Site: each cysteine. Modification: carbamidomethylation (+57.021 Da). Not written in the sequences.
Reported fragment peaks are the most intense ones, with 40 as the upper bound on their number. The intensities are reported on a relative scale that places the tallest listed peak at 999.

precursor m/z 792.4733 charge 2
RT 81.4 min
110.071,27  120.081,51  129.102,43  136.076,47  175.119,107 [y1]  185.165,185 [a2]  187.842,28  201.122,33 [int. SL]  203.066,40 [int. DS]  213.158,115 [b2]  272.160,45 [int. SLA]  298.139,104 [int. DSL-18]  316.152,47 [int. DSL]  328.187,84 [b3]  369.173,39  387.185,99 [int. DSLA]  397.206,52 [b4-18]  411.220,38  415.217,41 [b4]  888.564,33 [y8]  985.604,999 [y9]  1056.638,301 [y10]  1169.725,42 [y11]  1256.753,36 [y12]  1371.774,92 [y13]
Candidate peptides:
* LVDSLAPSITSILVR, 99%
Mods: none
Formula: C71H126N18O22
Share of listed intensity explained: 90%
Backbone bonds with an ion: 7 of 14
Protein: Phosphorylase b kinase regulatory subunit (DPMN_152383, A0A9D4FLQ6)
Location: 498-512

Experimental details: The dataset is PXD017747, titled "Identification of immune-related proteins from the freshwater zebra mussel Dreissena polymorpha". Source organism: Dreissena polymorpha. The peptides come from proteins digested with trypsin. Tandem mass spectra were obtained on Q Exactive HF.